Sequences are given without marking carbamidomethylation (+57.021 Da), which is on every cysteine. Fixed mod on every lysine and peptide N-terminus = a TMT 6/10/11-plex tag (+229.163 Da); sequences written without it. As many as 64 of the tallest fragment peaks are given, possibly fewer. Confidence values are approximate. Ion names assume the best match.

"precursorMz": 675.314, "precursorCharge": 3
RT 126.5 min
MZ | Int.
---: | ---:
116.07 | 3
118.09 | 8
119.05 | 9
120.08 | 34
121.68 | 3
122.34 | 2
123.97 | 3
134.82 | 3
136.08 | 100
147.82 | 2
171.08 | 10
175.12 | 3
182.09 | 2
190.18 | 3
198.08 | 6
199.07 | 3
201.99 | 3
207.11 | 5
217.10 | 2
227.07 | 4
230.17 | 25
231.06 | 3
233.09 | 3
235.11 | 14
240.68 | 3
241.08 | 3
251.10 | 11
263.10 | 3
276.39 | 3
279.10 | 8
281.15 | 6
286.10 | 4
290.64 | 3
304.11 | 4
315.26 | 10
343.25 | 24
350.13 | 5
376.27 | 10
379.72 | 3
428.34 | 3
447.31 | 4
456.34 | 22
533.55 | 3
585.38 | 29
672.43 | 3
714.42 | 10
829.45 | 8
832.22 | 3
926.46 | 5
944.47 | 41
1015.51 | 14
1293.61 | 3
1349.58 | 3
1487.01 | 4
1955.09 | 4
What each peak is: 118.09 y1 +V, 281.15 y2 +Y, 343.25 b1 +I, 456.34 b2 +I, 585.38 b3 +E, 714.42 b4 +E, 829.45 b5 +D, 944.47 b6 +D, 1015.51 b7 +A, 1293.61 b9 +YD, 926.46 b6-H2O, 315.26 a1, 428.34 a2, 207.11 int AY-CO, 231.06 int DD, 235.11 int AY, 251.10 int YD-CO, 263.10 int DF, 279.10 int YD, 286.10 int STD-H2O, 304.11 int STD, 350.13 int DAY, 120.08 F immonium, 136.08 Y immonium, 230.17 cleaved tag
Top hit: IIEEDDAYDFSTDYV
Confidence: 99%
Molecular formula: C88[13C]4H131N16[15N]O34
Calculated mass: 2022.9149 Da
Matched intensity: 78%
Backbone bonds with an ion: 10 of 14
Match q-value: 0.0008
Taxon: Homo sapiens
Neutral mass: 2022.920 Da
Residues whose order the peaks leave open: Y8-D9, F10-D13

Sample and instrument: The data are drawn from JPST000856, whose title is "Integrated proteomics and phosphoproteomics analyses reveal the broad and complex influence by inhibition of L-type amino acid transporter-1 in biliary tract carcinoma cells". Sampled organism(s): Homo sapiens. The sample: strain: KKU-100; material: biliary tract cancer cells; extract: whole proteome. Enzyme used for proteolysis: trypsin. The measurements were made on Q Exactive.